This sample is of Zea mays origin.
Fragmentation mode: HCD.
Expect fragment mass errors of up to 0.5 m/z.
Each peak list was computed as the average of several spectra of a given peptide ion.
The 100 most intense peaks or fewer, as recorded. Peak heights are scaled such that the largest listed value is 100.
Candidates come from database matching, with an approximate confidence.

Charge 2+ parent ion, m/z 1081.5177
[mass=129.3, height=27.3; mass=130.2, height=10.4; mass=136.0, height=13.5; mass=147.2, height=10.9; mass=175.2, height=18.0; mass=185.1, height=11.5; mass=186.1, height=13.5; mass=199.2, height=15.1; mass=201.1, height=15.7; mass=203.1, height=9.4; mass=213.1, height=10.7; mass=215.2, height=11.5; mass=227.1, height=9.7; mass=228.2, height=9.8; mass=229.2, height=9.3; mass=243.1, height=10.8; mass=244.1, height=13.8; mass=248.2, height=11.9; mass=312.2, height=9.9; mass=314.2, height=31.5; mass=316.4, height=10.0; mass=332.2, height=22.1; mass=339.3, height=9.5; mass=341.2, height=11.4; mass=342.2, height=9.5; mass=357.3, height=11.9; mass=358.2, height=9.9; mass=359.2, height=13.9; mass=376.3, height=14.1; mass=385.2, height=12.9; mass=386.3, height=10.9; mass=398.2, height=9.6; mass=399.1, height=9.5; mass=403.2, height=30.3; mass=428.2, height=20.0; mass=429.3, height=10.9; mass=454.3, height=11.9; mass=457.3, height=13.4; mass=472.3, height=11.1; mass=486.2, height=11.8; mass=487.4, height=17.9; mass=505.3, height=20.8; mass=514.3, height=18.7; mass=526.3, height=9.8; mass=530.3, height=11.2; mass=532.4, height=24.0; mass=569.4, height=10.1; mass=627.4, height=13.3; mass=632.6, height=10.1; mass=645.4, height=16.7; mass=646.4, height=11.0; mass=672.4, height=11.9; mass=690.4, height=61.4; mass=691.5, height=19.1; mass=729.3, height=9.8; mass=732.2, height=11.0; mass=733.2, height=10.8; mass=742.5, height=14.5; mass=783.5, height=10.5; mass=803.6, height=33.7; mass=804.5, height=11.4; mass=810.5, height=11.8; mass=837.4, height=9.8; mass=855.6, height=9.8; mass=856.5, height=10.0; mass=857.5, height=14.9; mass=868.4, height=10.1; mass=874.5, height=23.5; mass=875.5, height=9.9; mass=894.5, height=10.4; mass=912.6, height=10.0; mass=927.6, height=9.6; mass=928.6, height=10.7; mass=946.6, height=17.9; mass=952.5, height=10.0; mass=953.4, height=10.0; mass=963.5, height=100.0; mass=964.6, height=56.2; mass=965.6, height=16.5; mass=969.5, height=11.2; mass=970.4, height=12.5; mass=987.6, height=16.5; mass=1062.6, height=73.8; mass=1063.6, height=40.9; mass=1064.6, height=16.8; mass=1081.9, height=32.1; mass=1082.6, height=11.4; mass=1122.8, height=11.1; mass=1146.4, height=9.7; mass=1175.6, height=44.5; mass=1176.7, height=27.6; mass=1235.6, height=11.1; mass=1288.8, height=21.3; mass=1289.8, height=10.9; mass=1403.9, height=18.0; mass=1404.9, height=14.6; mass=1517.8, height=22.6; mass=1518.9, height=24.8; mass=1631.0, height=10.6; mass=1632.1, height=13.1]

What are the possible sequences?
DSEAELNDLLVC(cam)LGQEQTK (99%)

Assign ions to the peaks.
147.2: y1+ +K | 248.2: y2+ +T | 376.3: y3+ +Q | 505.3: y4+ +E | 690.4: y6+ +GQ | 803.6: y7+ +L | 963.5: y8+ +C(cam) | 1062.6: y9+ +V | 1175.6: y10+ +L | 1288.8: y11+ +L | 1403.9: y12+ +D | 1517.8: y13+ +N | 1631.0: y14+ +L | 203.1: b2+ +DS | 332.2: b3+ +E | 403.2: b4+ +A | 645.4: b6+ +EL | 874.5: b8+ +ND | 987.6: b9+ +L | 359.2: y3-NH3+ | 487.4: y4-H2O+ | 672.4: y6-H2O+ | 946.6: y8-NH3+ | 185.1: b2-H2O+ | 314.2: b3-H2O+ | 385.2: b4-H2O+ | 514.3: b5-H2O+ | 627.4: b6-H2O+ | 856.5: b8-H2O+ | 857.5: b8-NH3+ | 969.5: b9-H2O+ | 175.2: a2+ | 691.5: y6+ M+1 | 804.5: y7+ M+1 | 875.5: b8+ M+1 | 964.6: y8+ M+1 | 1063.6: y9+ M+1 | 1176.7: y10+ M+1 | 1289.8: y11+ M+1 | 1404.9: y12+ M+1 | 1518.9: y13+ M+1 | 1632.1: y14+ M+1

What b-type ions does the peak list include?
b2, b3, b4, b6, b8 and b9.

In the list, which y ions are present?
y1, y2, y3, y4, y6, y7, y8, y9, y10, y11, y12, y13 and y14.

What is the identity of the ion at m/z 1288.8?
m/z 1288.8 represents y11+, namely the last 11 residues (LLVCLGQEQTK), charge 1+.